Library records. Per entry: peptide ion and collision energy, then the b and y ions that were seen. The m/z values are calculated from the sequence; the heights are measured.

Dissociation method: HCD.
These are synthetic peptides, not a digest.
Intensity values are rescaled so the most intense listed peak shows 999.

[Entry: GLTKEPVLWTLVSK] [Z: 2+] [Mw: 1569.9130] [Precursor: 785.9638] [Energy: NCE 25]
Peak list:
<147.113, 39> y1+,<171.113, 56> b2+,<234.145, 199> y2+,
<272.160, 89> b3+,<333.213, 95> y3+,<400.255, 150> b4+,
<419.755, 5> b8++,<446.297, 53> y4+,<512.795, 22> b9++,
<521.818, 12> y9++,<529.298, 637> b5+,<547.345, 96> y5+,
<563.319, 73> b10++,<586.340, 4> y10++,<619.861, 29> b11++,
<626.351, 14> b6+,<650.387, 202> y11++,<669.395, 31> b12++,
<700.911, 283> y12++,<712.911, 26> b13++,<725.419, 42> b7+,
<733.424, 97> y6+,<757.453, 12> y13++,<838.503, 67> b8+,
<846.508, 68> y7+,<945.577, 25> y8+,<1024.583, 67> b9+,
<1042.630, 999> y9+,<1125.630, 38> b10+,<1171.672, 362> y10+,
<1238.714, 46> b11+,<1299.767, 49> y11+,<1337.783, 76> b12+,
<1400.815, 21> y12+,<1424.815, 13> b13+

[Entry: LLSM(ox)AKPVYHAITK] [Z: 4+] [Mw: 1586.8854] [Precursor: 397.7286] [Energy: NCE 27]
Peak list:
<147.113, 166> y1+,<227.175, 106> b2+,<248.160, 173> y2+,
<285.174, 159> y5++,<361.245, 78> y3+,<366.706, 26> y6++,
<425.569, 144> y11+++,<432.282, 248> y4+,<454.580, 999> y12+++,
<464.766, 314> y8++,<492.274, 472> y13+++,<528.814, 83> y9++,
<564.332, 154> y10++,<569.341, 141> y5+,<614.331, 21> b11++,
<637.850, 160> y11++,<681.366, 351> y12++,<732.404, 159> y6+,
<831.472, 29> y7+,<928.525, 338> y8+

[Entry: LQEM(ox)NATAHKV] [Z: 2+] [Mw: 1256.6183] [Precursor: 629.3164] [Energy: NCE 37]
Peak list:
<242.150, 999> b2+,<246.181, 776> y2+,<371.193, 243> b3+,
<383.240, 807> y3+,<454.277, 255> y4+,<518.228, 36> b4+,
<555.325, 321> y5+,<572.774, 45> y10++,<626.362, 215> y6+,
<740.405, 358> y7+,<887.440, 218> y8+,<1016.483, 476> y9+,
<1144.542, 43> y10+

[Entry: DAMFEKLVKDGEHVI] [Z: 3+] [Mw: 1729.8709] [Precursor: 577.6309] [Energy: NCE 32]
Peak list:
<132.102, 999> y1+,<187.071, 356> b2+,<231.170, 180> y2+,
<318.112, 198> b3+,<368.229, 83> y3+,<554.293, 118> y5+,
<569.335, 256> y10++,<589.300, 61> b10++,<633.856, 189> y11++,
<669.320, 223> y6+,<707.390, 877> y12++,<750.861, 613> b13++,
<772.911, 523> y13++,<797.415, 183> y7+,<800.395, 84> b14++,
<835.402, 193> b7+,<896.484, 120> y8+,<934.470, 68> b8+,
<1009.568, 119> y9+

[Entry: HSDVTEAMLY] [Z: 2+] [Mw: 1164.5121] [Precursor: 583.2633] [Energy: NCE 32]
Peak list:
<182.081, 331> y1+,<225.098, 31> b2+,<295.165, 213> y2+,
<335.146, 38> b6++,<340.125, 51> b3+,<370.664, 77> b7++,
<439.194, 107> b4+,<540.241, 46> b5+,<669.284, 351> b6+,
<740.321, 999> b7+,<871.361, 700> b8+,<984.445, 60> b9+